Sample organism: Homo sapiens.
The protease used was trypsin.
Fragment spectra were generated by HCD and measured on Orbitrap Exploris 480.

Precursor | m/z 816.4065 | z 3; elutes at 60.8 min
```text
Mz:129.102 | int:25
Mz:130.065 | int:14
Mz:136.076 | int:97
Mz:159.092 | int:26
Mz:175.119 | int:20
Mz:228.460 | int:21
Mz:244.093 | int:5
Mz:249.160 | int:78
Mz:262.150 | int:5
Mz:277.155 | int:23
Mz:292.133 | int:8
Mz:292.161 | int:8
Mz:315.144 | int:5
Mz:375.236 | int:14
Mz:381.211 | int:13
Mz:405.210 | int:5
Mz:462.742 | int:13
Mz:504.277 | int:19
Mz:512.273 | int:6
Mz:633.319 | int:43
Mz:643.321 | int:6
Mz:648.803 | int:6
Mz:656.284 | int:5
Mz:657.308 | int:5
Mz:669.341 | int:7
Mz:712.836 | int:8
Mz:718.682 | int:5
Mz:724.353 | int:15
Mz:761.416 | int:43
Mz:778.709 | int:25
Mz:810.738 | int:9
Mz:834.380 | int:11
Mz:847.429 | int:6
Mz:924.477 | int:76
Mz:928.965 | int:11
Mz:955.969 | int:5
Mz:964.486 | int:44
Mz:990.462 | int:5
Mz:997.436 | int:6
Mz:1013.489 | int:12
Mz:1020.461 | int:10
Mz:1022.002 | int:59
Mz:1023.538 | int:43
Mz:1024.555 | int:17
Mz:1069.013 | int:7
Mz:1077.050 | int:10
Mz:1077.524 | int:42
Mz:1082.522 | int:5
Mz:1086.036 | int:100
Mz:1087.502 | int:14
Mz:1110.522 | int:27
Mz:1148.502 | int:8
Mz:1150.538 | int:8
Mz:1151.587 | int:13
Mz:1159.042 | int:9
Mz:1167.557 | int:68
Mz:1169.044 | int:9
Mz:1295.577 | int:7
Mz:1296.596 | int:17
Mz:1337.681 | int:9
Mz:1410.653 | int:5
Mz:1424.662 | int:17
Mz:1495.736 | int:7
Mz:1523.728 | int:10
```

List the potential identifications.
IYQDAYRAEWQVYKEEISR
Estimated confidence: 99%

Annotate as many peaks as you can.
immonium Y 136.076
immonium W 159.092
y1 175.119
internal QD 244.093
a2 249.160
y2 262.150
b2 277.155
internal WQ 315.144
y3 375.236
y6 2+ 381.211
b3 405.210
y7 2+ 462.742
y4 504.277
y8 2+ 512.273
y5 633.319
b10 2+ 648.803
y10 2+ 669.341
b11 2+ 712.836
y17 3+ 724.353
y6 761.416
y18 3+ 778.709
prec-NH3 3+ 810.738
y13 2+ 847.429
y7 924.477
y14 2+ 928.965
y15-NH3 2+ 955.969
y15 2+ 964.486
y16-NH3 2+ 1013.489
y16 2+ 1022.002
y8 1023.538
y17-NH3 2+ 1077.524
a9 1082.522
y17 2+ 1086.036
b9 1110.522
y9 1151.587
y18-NH3 2+ 1159.042
y18 2+ 1167.557
b10 1296.596
y10 1337.681
b11 1424.662
a12 1495.736
b12 1523.728